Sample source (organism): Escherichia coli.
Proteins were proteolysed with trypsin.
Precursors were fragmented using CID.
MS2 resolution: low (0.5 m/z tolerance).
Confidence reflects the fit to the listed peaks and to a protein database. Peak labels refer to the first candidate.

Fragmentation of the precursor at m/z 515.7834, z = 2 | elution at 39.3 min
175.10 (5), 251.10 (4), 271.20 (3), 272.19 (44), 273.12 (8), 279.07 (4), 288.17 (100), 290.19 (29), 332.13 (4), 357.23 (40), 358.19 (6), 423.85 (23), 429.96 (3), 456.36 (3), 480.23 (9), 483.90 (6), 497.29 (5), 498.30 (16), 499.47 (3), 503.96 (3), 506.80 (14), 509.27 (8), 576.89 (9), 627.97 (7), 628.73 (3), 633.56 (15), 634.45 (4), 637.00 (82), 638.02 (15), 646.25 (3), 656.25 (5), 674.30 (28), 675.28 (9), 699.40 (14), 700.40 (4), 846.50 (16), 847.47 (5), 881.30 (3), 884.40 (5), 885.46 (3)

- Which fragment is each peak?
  {"357.23": "y3", "456.36": "y4", "699.40": "y7", "846.50": "y8", "423.85": "y8 2+", "480.23": "y9 2+", "332.13": "b3", "674.30": "b7", "884.40": "b9", "656.25": "b7-H2O", "506.80": "prec-H2O 2+", "358.19": "y3 iso1", "675.28": "b7 iso1", "700.40": "y7 iso1", "847.47": "y8 iso1", "885.46": "b9 iso1"}

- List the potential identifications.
  ALM[+15.9949]DAGVPIK
Confidence: 99%
Could also be: -

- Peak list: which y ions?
  y3, y4, y7, y8 and y9.

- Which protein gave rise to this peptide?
  Polyribonucleotide nucleotidyltransferase (pnp, Q8X9M3), residues 449 to 458.